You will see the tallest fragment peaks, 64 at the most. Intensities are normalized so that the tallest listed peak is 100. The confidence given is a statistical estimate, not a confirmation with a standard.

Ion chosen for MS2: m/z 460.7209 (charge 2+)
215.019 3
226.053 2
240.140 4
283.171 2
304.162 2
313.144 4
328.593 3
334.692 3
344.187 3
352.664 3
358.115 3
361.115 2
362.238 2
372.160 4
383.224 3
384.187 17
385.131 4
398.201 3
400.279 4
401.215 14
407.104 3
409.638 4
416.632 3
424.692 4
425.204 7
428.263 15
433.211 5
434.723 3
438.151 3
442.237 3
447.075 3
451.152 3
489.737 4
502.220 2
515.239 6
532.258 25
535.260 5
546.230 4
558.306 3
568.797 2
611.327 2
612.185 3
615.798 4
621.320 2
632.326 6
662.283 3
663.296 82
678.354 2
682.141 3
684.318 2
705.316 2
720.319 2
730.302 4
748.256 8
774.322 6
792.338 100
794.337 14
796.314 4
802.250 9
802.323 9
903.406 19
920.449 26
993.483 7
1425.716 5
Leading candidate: KEMMPER
Chance of being right: 0.99
PTMs: none
Elemental formula: C37H65N11O12S2
Monoisotopic mass: 919.4256 Da
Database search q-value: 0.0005
Order not fixed by the main ion series: E6-R7
Interpreted peaks: 304.162 [y2] | 372.160 [b3-17] | 384.187 [y3-17] | 401.215 [y3] | 502.220 [b4-18] | 532.258 [y4] | 663.296 [y5] | 774.322 [y6-18] | 792.338 [y6]

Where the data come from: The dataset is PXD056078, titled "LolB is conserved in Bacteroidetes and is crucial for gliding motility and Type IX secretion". The analysed material came from Flavobacterium johnsoniae. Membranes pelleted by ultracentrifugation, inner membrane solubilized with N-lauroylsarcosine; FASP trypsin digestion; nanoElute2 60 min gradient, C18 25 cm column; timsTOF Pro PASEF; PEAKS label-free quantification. The digesting enzyme was trypsin. The measurements were made on timsTOF Pro.